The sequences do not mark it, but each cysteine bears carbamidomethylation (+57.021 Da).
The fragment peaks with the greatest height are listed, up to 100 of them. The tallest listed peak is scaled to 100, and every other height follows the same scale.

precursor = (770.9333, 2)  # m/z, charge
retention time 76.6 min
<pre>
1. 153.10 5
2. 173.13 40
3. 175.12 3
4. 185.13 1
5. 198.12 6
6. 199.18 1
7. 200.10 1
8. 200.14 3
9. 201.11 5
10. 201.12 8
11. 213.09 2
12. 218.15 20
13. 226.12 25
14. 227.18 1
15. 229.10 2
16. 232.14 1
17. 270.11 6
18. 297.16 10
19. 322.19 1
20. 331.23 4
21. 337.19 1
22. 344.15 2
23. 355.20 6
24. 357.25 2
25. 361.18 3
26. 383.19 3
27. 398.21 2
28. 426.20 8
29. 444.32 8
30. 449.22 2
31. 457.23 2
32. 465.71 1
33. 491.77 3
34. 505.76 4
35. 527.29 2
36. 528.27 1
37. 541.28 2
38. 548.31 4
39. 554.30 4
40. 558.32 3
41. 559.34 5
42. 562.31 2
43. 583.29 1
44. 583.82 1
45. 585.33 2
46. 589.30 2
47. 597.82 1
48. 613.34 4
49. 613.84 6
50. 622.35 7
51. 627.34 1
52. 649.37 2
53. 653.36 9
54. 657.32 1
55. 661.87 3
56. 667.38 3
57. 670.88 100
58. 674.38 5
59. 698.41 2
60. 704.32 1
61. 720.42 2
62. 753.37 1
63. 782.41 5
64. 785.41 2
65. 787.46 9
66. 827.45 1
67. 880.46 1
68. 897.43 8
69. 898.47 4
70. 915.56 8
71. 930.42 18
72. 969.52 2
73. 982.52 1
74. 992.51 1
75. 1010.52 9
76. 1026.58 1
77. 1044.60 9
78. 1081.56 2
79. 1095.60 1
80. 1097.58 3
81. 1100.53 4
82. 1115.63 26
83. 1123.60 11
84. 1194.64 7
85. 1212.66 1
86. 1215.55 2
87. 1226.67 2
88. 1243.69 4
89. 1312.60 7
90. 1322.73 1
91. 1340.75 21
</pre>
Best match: TVPQAEKLDDLLAK (almost certain, 99%)
Calculated mass: 1539.8508 Da; Intensity explained: 69%; Protein match: Adenylate kinase (100329147, D2Y062); Taxon: Bombyx mori; Neutral mass: 1539.852 Da; Residues the ladder does not order: A13-K14
Annotated peaks: y12++ 670.88, a2 173.13, y10 1115.63, int(PQ) 226.12, y12 1340.75, y2 218.15, int(PQA) 297.16, y9 1044.60, b12-H2O++ 653.36, y7 787.46, b2 201.12, y4 444.32, int(PQAE) 426.20, y8 915.56, y11++ 622.35, int(PQ-CO) 198.12, y11-NH3++ 613.84, y5 559.34, y6 674.38, y3 331.23, y11 1243.69, int(PQAEK) 554.30, y11-H2O++ 613.34, y2-H2O 200.14, y12-H2O++ 661.87, b9++ 491.77, int(PQAEKL) 667.38, y10++ 558.32, y11-NH3 1226.67, int(LDDL) 457.23, y13++ 720.42, int(LDD) 344.15, b9 982.52, y12-H2O 1322.73, y9-H2O 1026.58, int(LA) 185.13, int(LL) 227.18, int(LL-CO) 199.18, int(QA) 200.10

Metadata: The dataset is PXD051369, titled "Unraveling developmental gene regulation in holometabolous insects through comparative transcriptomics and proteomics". This sample is of Bombyx mori origin. Conditions of this sample: material: whole animal; time: pupa, day 3 post-pupation; stage: pupa. Digestion was done with trypsin. Acquired on Orbitrap Exploris 480 with HCD.